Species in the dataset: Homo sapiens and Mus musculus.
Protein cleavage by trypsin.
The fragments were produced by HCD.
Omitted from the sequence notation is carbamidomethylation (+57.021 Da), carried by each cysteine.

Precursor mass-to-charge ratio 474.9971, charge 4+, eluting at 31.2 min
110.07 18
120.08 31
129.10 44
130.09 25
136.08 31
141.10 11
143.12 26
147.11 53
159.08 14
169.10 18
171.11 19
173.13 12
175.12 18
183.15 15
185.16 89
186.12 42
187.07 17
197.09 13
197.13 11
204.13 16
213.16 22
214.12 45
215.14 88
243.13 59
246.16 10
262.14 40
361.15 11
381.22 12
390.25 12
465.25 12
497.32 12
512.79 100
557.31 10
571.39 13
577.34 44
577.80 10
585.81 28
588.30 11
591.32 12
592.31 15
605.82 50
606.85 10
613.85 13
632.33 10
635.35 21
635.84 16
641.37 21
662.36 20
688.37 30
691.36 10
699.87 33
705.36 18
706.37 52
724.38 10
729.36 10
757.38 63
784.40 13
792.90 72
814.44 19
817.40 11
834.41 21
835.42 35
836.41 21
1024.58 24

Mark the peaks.
147.11 is y1 +K, 497.32 is y4 +PRP, 641.37 is y6 +GS, 585.81 is y10²⁺, 635.35 is y11²⁺ +V, 699.87 is y12²⁺ +E, 757.38 is y13²⁺ +D, 792.90 is y14²⁺ +A, 214.12 is b2 +VN, 129.10 is y1-H2O, 130.09 is y1-NH3, 691.36 is y12-NH3²⁺, 197.09 is b2-NH3, 186.12 is a2

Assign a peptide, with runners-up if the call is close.
VNVADEVQRNMGSPRPK
Match probability: 0.99
Also possible: n/a

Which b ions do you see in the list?
b2.